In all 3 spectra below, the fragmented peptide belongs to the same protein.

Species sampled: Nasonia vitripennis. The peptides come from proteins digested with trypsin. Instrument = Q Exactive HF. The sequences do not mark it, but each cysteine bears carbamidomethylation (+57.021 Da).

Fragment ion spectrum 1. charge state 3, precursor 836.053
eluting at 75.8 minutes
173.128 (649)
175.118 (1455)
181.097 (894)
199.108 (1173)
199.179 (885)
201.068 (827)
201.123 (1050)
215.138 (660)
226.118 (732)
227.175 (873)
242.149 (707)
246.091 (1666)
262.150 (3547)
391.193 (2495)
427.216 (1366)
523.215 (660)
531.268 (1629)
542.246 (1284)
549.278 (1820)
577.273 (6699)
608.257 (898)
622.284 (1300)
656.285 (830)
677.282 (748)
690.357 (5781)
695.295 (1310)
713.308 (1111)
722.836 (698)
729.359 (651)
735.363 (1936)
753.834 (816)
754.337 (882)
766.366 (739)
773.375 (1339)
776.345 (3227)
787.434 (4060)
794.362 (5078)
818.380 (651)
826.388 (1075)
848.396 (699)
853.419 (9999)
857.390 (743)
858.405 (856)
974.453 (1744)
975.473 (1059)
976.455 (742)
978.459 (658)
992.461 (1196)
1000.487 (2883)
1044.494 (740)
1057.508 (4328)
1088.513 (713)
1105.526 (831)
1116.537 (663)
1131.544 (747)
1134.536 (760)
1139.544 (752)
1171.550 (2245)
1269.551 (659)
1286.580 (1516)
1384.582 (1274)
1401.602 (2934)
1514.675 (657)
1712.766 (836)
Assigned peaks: y(1) at 175.118, y(2) at 262.150, y(3) at 391.193, y(4) at 577.273, y(5) at 690.357, y(6) at 853.419, y(6) 2+ at 427.216, y(7) at 1000.487, y(8) at 1057.508, y(9) at 1171.550, y(10) at 1286.580, y(11) at 1401.602, y(12) at 1514.675, b(2) at 246.091, b(5) at 608.257, b(6) at 695.295, b(7) at 794.362, b(9) at 992.461, b(14) 2+ at 753.834, y(10)-NH3 at 1269.551, y(11)-NH3 at 1384.582, b(6)-H2O at 677.282, b(7)-H2O at 776.345, b(9)-H2O at 974.453, b(10)-NH3 at 1088.513, a(7) at 766.366, internal PT-H2O at 181.097, internal PT at 199.108, internal TI at 215.138, internal PQ at 226.118, internal PTIDD at 542.246, internal PQHSV at 549.278, internal PTIDDN at 656.285, b(14) 2+ isotope at 754.337
Possible sequences:
#1 MNPQHSVPTIDDNGFYLWESR | near certain

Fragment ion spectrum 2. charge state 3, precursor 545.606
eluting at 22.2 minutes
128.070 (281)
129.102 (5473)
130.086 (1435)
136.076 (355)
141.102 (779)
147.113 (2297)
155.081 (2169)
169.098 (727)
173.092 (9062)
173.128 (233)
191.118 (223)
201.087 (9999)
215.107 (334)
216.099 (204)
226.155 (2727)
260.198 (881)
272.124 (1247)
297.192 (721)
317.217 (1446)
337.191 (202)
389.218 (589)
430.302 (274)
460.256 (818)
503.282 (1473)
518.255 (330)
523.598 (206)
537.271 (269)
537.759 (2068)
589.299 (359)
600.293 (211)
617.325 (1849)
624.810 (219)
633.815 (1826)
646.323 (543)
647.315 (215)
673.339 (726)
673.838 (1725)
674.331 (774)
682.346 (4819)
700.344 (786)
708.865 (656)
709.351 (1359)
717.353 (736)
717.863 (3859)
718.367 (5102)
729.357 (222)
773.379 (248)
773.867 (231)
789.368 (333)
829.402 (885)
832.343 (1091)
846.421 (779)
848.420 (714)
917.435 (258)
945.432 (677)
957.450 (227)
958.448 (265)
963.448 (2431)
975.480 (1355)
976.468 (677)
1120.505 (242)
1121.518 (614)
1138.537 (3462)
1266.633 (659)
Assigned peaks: y(1) at 147.113, y(2) at 260.198, y(3) at 317.217, y(5) at 503.282, y(6) at 617.325, y(7) at 718.367, y(8) at 846.421, y(9) at 975.480, y(10) at 1138.537, y(11) at 1266.633, y(11) 2+ at 633.815, y(12) 2+ at 682.346, y(13) 2+ at 717.863, b(2) at 201.087, b(3) at 272.124, b(7) at 789.368, b(8) at 917.435, y(1)-H2O at 129.102, y(1)-NH3 at 130.086, y(6)-NH3 at 600.293, y(8)-NH3 at 829.402, y(9)-NH3 at 958.448, y(10)-NH3 at 1121.518, y(11)-H2O 2+ at 624.810, y(12)-H2O 2+ at 673.339, y(12)-NH3 2+ at 673.838, y(13)-H2O 2+ at 708.865, y(13)-NH3 2+ at 709.351, y(14)-H2O 2+ at 773.379, y(14)-NH3 2+ at 773.867, a(2) at 173.092, internal AP-CO at 141.102, internal AP at 169.098, internal TN at 216.099, internal PK at 226.155, internal APK at 297.192, internal PKY at 389.218, internal APKY at 460.256, internal PKYEQ at 646.323, imm Y at 136.076
Possible sequences:
#1 AEAPKYEQTNGEGLK | near certain
Likely also present: KDECEGLLK, charge 2, m/z 546.27; its peaks: y(4) at 430.302, y(7) at 848.420, b(8) at 945.432, y(8) at 963.448

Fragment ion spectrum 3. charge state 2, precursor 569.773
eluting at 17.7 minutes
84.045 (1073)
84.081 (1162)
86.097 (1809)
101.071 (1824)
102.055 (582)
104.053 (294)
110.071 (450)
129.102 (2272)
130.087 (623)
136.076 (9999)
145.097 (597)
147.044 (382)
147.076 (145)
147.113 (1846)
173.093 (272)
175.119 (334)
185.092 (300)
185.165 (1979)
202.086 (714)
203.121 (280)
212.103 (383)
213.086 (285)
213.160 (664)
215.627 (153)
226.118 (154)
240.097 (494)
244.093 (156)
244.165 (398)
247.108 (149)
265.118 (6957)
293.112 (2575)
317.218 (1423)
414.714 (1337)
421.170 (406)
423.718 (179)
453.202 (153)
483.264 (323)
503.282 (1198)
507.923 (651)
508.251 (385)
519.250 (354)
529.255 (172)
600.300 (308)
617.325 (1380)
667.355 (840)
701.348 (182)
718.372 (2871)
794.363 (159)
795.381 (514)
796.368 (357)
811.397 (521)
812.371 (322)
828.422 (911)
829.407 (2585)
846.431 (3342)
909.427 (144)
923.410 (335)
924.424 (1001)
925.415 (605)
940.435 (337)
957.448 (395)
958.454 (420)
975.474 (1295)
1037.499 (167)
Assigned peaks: y(1) at 147.113, y(3) at 317.218, y(5) at 503.282, y(6) at 617.325, y(7) at 718.372, y(8) at 846.431, y(8) 2+ at 423.718, y(9) at 975.474, b(2) at 293.112, b(3) at 421.170, y(1)-H2O at 129.102, y(1)-NH3 at 130.087, y(6)-NH3 at 600.300, y(7)-NH3 at 701.348, y(8)-H2O at 828.422, y(8)-NH3 at 829.407, y(8)-H2O 2+ at 414.714, y(9)-NH3 at 958.454, a(2) at 265.118, internal GEG at 244.093, imm E-H2O at 84.045, imm K-NH3 at 84.081, imm L/I at 86.097, imm Q at 101.071, imm E at 102.055, imm Y at 136.076
Possible sequences:
#1 YEQTNGEGLK | near certain

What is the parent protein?
Uncharacterized protein (100114423, A0A7M6UDL5).

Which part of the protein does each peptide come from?
MNPQHSVPTIDDNGFYLWESR (48-68), AEAPKYEQTNGEGLK (189-203), YEQTNGEGLK (194-203).

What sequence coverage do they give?
The peptides include 36 of the 215 residues of the protein (17%).